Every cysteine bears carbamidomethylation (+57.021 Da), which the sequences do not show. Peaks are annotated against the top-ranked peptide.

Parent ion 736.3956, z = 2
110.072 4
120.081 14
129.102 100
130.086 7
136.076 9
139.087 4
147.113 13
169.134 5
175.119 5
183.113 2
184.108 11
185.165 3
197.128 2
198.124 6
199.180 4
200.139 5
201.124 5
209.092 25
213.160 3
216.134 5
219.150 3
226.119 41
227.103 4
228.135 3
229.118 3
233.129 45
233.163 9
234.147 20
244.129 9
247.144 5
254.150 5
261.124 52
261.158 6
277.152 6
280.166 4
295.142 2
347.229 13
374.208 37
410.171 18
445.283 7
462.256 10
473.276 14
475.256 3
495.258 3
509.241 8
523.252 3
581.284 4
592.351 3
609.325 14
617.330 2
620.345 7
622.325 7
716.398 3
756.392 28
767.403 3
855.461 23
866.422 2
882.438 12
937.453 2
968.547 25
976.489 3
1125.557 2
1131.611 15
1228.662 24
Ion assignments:
| m/z | ion |
|---|---|
| 120.08 | immonium F |
| 129.10 | y(1)-H2O |
| 130.09 | y(1)-NH3 |
| 136.08 | immonium Y |
| 147.11 | y(1) |
| 216.13 | a(2) |
| 226.12 | b(2)-H2O |
| 227.10 | b(2)-NH3 |
| 234.15 | y(2) |
| 244.13 | b(2) |
| 347.23 | y(3) |
| 374.21 | internal PYL |
| 410.17 | internal FFD |
| 462.26 | y(4) |
| 473.28 | internal PYLV |
| 509.24 | internal VFFD |
| 523.25 | internal FFDI |
| 609.33 | y(5) |
| 617.33 | b(5) |
| 620.35 | internal PYLVF |
| 716.40 | b(6) |
| 756.39 | y(6) |
| 855.46 | y(7) |
| 968.55 | y(8) |
| 1125.56 | b(9) |
| 1131.61 | y(9) |
| 1228.66 | y(10) |
Peptide call: DKPYLVFFDISK
Confidence in the match: high, 99%
Other contenders: none in contention
Modified residues: none
Calculated mass: 1470.7759 Da
Mass error: +0.5 ppm
Explained intensity: 63%
Bond coverage: 10 of 11
Order not fixed by the main ion series: D1-K2

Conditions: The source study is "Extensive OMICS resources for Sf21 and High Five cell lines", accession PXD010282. The study's record names Spodoptera frugiperda and Trichoplusia ni. Conditions of this sample: strain: Sf21; material: cells; extract: tryptic peptides, high pH reversed-phase prefractionated; method: MaxQuant Andromeda peak list, HCD FTMS. Protein cleavage by trypsin. Peaks come from MaxQuant's processed lists, in which most multiply charged fragments are given as 1+.